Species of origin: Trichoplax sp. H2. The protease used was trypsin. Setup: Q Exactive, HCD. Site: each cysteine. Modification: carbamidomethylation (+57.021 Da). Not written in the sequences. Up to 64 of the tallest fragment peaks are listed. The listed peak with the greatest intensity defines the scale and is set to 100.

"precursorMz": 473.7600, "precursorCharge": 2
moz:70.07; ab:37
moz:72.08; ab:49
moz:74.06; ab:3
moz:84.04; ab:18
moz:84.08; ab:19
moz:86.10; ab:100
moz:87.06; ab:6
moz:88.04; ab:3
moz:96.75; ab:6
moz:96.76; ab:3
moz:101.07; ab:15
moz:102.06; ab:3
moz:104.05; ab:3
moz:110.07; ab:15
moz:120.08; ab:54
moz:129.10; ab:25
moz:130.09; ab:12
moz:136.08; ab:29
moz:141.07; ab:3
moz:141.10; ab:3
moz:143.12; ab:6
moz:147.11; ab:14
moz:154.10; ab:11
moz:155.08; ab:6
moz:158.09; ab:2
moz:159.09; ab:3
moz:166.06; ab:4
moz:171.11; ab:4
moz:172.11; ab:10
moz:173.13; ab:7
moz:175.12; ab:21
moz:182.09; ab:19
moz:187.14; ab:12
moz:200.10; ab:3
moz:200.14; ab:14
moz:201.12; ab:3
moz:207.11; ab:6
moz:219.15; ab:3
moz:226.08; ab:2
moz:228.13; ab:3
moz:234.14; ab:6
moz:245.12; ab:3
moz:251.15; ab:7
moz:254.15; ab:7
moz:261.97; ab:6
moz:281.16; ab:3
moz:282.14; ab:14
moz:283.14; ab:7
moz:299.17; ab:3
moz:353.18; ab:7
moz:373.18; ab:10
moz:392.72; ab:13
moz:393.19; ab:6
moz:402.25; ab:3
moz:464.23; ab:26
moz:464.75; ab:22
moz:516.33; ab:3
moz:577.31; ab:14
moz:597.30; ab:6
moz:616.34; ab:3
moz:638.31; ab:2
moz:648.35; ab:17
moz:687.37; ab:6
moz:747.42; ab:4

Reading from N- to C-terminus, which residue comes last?
Arginine, symbol R.

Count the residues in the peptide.
Residues: 9.

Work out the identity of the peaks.
y1	175.12
y3	393.19
y4	464.23
y5	577.31
y6	648.35
y7	747.42
b2	200.10
b3	299.17
y1-NH3	158.09
y2-NH3	245.12
b2-H2O	182.09
b3-H2O	281.16
b3-NH3	282.14
b4-NH3	353.18
a1	101.07
a2	172.11
p-H2O^2+	464.75
int(AV-CO)	143.12
int(AV)	171.11
imm V	72.08
imm Q-NH3	84.04
imm L/I	86.10
imm M	104.05

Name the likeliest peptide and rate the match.
QAVALAMSR, probability 99%

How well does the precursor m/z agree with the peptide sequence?
Theoretical m/z = 473.7606, thus error = -1.2 ppm.

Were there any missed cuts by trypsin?
None present.

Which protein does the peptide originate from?
Proteasome subunit beta (TRIADDRAFT_37861, B3RZQ4, Trichoplax adhaerens), residues 187 to 195.